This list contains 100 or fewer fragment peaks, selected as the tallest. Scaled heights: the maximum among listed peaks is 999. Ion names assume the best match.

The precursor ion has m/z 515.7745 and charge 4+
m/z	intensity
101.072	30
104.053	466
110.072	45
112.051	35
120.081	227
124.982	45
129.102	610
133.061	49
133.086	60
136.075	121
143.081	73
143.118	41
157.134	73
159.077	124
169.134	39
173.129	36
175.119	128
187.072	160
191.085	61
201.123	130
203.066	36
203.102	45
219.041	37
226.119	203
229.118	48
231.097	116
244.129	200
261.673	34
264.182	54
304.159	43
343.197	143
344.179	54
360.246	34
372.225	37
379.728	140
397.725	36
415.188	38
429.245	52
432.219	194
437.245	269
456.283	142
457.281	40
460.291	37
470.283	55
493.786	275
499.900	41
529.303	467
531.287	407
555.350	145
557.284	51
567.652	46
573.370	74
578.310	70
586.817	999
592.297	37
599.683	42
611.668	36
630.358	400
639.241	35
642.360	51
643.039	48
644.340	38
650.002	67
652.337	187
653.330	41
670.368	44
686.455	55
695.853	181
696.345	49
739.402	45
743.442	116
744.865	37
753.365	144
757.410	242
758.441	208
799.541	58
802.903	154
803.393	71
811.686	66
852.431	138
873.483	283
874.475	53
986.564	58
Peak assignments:
immonium Q 101.072
immonium M 104.053
internal DA-CO 159.077
y1+ 175.119
internal DA 187.072
a2+ 201.123
internal DS 203.066
b2+ 229.118
internal DK 244.129
y2+ 304.159
internal DKV 343.197
y6++ 379.728
y3-NH3+ 415.188
y3+ 432.219
y7++ 437.245
b4+ 456.283
y8++ 493.786
y9++ 529.303
y4+ 531.287
b5+ 555.350
y10-NH3++ 578.310
y10++ 586.817
y5+ 630.358
y11++ 652.337
b6+ 670.368
y12++ 695.853
b7-H2O+ 739.402
y13++ 753.365
b7+ 757.410
y14++ 802.903
y15++ 852.431
y7+ 873.483
y8+ 986.564
Candidate peptides:
1. LDKVVDSMDALDKVVQER: 99%
Modified residues: none
Chemical formula: C87H150N24O31S
Theoretical neutral mass: 2059.0620 Da
Precursor mass error: +3.4 ppm
Backbone bonds with an ion: 16 of 17
Source protein: Large ribosomal subunit protein uL29m (MRPL47, Q9HD33)
Location: 132-149
Taxon: Homo sapiens
Order not shown by the fragments: L1-D2

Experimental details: Organism: Homo sapiens. Sample conditions: strain: HEK293T; medium: DMEM with 10% fetal calf serum and 2 mM glutamine; method: Q Exactive, HCD, label-free. The proteins underwent trypsin digestion. The peptide ions were fragmented by HCD.